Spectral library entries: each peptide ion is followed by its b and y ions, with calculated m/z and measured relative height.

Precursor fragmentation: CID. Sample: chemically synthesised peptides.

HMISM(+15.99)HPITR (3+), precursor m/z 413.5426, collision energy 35
```text
243.655:35 (y4 2+)
269.107:13 (b2)
276.167:6 (y2)
312.185:4 (y5 2+)
377.162:19 (b6 2+)
382.191:2 (b3)
389.251:6 (y3)
429.219:8 (y7 2+)
486.303:100 (y4)
532.754:4 (b9 2+)
551.281:31 (y9 2+)
616.258:10 (b5)
623.362:4 (y5)
753.317:10 (b6)
```

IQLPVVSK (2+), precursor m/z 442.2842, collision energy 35
```text
234.145:2 (y2)
242.150:48 (b2)
333.213:1 (y3)
355.234:16 (b3)
385.742:5 (y7 2+)
432.282:2 (y4)
529.334:38 (y5)
642.419:100 (y6)
650.424:2 (b6)
737.456:1 (b7)
770.477:7 (y7)
```

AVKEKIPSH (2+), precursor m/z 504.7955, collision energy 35
```text
156.077:14 (y1)
171.113:3 (b2)
243.109:4 (y2)
299.208:3 (b3)
340.162:46 (y3)
419.743:100 (y7 2+)
427.261:3 (b8 2+)
428.250:15 (b4)
453.246:15 (y4)
469.277:11 (y8 2+)
556.345:10 (b5)
581.341:18 (y5)
669.429:36 (b6)
710.383:33 (y6)
766.482:1 (b7)
838.478:13 (y7)
853.514:11 (b8)
```

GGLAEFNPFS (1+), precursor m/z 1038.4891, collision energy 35
```text
350.171:9 (y3)
428.214:5 (b5)
464.214:22 (y4)
575.282:11 (b6)
611.282:11 (y5)
689.325:50 (b7)
740.325:7 (y6)
786.378:13 (b8)
811.362:13 (y7)
924.446:5 (y8)
933.446:100 (b9)
981.468:1 (y9)
```

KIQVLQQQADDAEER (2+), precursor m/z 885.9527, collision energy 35
```text
304.162:30 (y2)
370.245:8 (b3)
433.204:13 (y3)
467.199:3 (y8 2+)
469.313:20 (b4)
483.790:3 (b8 2+)
504.241:87 (y4)
519.309:2 (b9 2+)
576.822:2 (b10 2+)
582.397:34 (b5)
595.258:5 (y10 2+)
619.268:100 (y5)
651.800:5 (y11 2+)
669.854:5 (b12 2+)
710.456:26 (b6)
734.295:41 (y6)
765.363:11 (y13 2+)
798.897:2 (b14 2+)
805.332:66 (y7)
821.905:19 (y14 2+)
838.515:32 (b7)
933.391:57 (y8)
966.573:26 (b8)
1037.610:21 (b9)
1061.449:73 (y9)
1152.637:59 (b10)
1189.508:88 (y10)
1267.664:66 (b11)
1302.592:94 (y11)
1338.701:14 (b12)
1401.661:26 (y12)
1467.744:25 (b13)
1529.719:17 (y13)
1596.786:13 (b14)
1642.803:4 (y14)
```

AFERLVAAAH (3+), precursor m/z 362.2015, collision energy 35
```text
156.077:3 (y1)
185.098:3 (y4 2+)
219.113:10 (b2)
227.114:3 (y2)
234.632:2 (y5 2+)
298.151:4 (y3)
309.174:5 (b5 2+)
348.155:2 (b3)
369.188:23 (y4)
394.227:1 (b7 2+)
433.746:100 (y8 2+)
468.257:2 (y5)
504.257:4 (b4)
507.280:18 (y9 2+)
617.341:3 (b5)
```

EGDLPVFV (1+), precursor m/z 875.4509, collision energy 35
```text
265.155:7 (y2)
302.098:1 (b3)
415.182:4 (b4)
461.276:100 (y4)
512.235:5 (b5)
574.360:6 (y5)
611.304:39 (b6)
758.372:59 (b7)
```

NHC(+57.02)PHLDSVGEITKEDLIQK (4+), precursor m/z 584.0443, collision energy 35
```text
216.089:8 (b5 3+)
251.173:8 (y4 2+)
252.109:29 (b2)
253.783:5 (b6 3+)
255.100:63 (b4 2+)
275.171:11 (y2)
292.126:11 (b7 3+)
308.687:5 (y5 2+)
323.629:32 (b5 2+)
325.522:11 (y8 3+)
354.159:11 (b9 3+)
363.217:3 (y9 3+)
373.208:8 (y6 2+)
380.171:18 (b6 2+)
388.255:13 (y3)
406.231:5 (y10 3+)
412.140:61 (b3)
416.181:5 (b11 3+)
425.238:8 (y11 3+)
437.685:39 (b7 2+)
453.875:16 (b12 3+)
458.261:5 (y12 3+)
481.201:13 (b8 2+)
487.558:11 (b13 3+)
487.779:50 (y8 2+)
501.340:37 (y4)
509.193:16 (b4)
525.614:13 (y14 3+)
530.735:37 (b9 2+)
544.322:32 (y9 2+)
559.246:32 (b10 2+)
563.309:26 (y15 3+)
573.270:18 (b15 3+)
608.843:8 (y10 2+)
608.995:71 (y16 3+)
611.613:26 (b16 3+)
616.366:24 (y5)
623.767:55 (b11 2+)
637.354:37 (y11 2+)
641.346:26 (y17 3+)
646.251:24 (b5)
649.307:24 (b17 3+)
680.309:39 (b12 2+)
686.888:24 (y12 2+)
694.689:63 (y18 3+)
729.688:11 (b19 3+)
730.833:79 (b13 2+)
740.376:24 (y19 3+)
745.409:74 (y6)
759.336:11 (b6)
787.917:100 (y14 2+)
794.880:13 (b14 2+)
844.459:74 (y15 2+)
859.402:8 (b15 2+)
873.504:18 (y7)
874.362:8 (b7)
912.989:13 (y16 2+)
916.915:5 (b16 2+)
961.394:3 (b8)
973.457:32 (b17 2+)
974.552:26 (y8)
1029.999:8 (b18 2+)
1087.636:5 (y9)
```

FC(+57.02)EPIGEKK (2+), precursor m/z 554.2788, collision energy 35
```text
275.208:16 (y2)
308.106:32 (b2)
437.149:27 (b3)
461.272:17 (y4)
480.745:26 (y8 2+)
534.202:2 (b4)
574.356:2 (y5)
647.286:7 (b5)
671.409:100 (y6)
704.307:3 (b6)
800.451:69 (y7)
833.350:32 (b7)
960.482:6 (y8)
961.445:6 (b8)
```

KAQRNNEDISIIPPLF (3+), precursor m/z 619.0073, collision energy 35
```text
376.223:2 (y3)
473.276:61 (y4)
586.360:2 (y5)
635.331:4 (b11 2+)
691.873:100 (b12 2+)
740.399:8 (b13 2+)
788.926:2 (b14 2+)
845.468:90 (b15 2+)
```

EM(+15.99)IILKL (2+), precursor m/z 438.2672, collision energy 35
```text
132.102:4 (y1)
243.686:7 (y4 2+)
260.197:100 (y2)
277.085:7 (b2)
300.228:2 (y5 2+)
372.720:33 (b6 2+)
373.281:76 (y3)
390.169:3 (b3)
486.365:52 (y4)
503.253:3 (b4)
599.449:39 (y5)
616.337:9 (b5)
744.432:7 (b6)
```